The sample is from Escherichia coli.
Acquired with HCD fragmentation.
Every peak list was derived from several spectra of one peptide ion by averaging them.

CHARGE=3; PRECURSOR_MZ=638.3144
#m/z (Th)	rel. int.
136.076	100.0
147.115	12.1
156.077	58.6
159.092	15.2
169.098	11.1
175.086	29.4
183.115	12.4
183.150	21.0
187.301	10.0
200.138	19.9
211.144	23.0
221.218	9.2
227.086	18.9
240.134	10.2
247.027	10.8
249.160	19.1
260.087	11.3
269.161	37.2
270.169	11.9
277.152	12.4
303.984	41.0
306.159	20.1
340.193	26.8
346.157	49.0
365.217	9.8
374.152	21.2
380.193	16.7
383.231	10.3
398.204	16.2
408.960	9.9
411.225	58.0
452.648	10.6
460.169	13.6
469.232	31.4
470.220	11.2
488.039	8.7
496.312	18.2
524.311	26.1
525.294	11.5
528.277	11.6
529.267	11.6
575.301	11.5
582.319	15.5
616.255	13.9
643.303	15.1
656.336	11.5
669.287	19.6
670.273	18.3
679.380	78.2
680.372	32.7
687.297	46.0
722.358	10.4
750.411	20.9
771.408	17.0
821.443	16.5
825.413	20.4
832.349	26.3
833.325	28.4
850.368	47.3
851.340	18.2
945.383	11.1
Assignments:
m/z 156.08: y(1)+ +H
m/z 269.16: y(2)+ +L
m/z 398.20: y(3)+ +E
m/z 469.23: y(4)+ +A
m/z 582.32: y(5)+ +L
m/z 679.38: y(6)+ +P
m/z 340.19: y(6)++
m/z 750.41: y(7)+ +A
m/z 821.44: y(8)+ +A
m/z 411.23: y(8)++
m/z 616.26: b(6)+
m/z 687.30: b(7)+ +A
m/z 850.37: b(8)+ +Y
m/z 380.19: y(3)-H2O+
m/z 669.29: b(7)-H2O+
m/z 670.27: b(7)-NH3+
m/z 832.35: b(8)-H2O+
m/z 833.33: b(8)-NH3+
m/z 200.14: a(2)+
m/z 169.10: int. AP
m/z 183.15: int. PL-CO
m/z 211.14: int. PL
m/z 240.13: int. AAP
m/z 249.16: int. YL-CO
m/z 260.09: int. SGD
m/z 277.15: int. YL
m/z 524.31: int. PLAEL
m/z 136.08: immonium Y
m/z 270.17: y(2)+ 13C
m/z 680.37: y(6)+ 13C
Potential peptides:
1) QVSGDEAYLEAAPLAELH [very strong, 99%]
Modified residues: none
Chemical formula: C84H129N21O30
Calculated monoisotopic mass: 1911.9214 Da
Matched intensity: 64%
Backbone bonds with an ion: 11 of 17
Source protein: Outer membrane protein assembly factor BamC (bamC, P0A903)
Protein positions: 34-51
Organism: Escherichia coli
Residues the ladder does not order: Q1-E6, L9-E10